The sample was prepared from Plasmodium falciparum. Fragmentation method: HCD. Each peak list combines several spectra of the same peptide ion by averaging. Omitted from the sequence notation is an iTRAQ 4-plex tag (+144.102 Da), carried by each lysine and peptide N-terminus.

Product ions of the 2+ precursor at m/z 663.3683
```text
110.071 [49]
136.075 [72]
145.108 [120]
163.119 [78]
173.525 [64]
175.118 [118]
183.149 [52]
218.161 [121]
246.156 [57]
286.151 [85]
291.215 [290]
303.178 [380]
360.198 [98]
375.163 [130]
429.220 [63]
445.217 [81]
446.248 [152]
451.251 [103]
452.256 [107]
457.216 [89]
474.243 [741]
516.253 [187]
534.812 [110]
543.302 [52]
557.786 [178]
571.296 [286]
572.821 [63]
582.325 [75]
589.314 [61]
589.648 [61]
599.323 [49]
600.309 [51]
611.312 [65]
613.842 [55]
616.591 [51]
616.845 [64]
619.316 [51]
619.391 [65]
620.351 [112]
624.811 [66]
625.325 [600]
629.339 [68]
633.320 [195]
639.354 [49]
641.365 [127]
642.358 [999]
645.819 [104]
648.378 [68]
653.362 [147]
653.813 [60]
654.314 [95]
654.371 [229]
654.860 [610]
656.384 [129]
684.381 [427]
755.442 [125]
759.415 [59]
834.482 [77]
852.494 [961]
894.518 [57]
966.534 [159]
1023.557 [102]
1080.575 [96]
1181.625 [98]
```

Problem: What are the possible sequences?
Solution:
#1 TNNPLPLEQR, confident, 99%

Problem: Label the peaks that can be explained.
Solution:
| m/z | ion |
|---|---|
| 145.108 | tag ion |
| 175.118 | y1 |
| 218.161 | a1 |
| 246.156 | b1 |
| 286.151 | y2-17 |
| 303.178 | y2 |
| 360.198 | b2 |
| 446.248 | a3 |
| 457.216 | b3-17 |
| 474.243 | b3 |
| 543.302 | a4 |
| 571.296 | b4 |
| 625.325 | y5-17 |
| 642.358 | y5 |
| 654.371 | parent-18^2 |
| 654.860 | parent-17^2 |
| 656.384 | a5 |
| 684.381 | b5 |
| 755.442 | y6 |
| 834.482 | y7-18 |
| 852.494 | y7 |
| 894.518 | b7 |
| 966.534 | y8 |
| 1023.557 | b8 |
| 1080.575 | y9 |

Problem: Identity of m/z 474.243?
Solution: The peak at m/z 474.243 is the ion b3, which here means the first 3 residues (TNN), charge 1+.

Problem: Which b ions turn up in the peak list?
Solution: b1, b2, b3, b4, b5, b7 and b8.

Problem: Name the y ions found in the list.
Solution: y1, y2, y5, y6, y7, y8 and y9.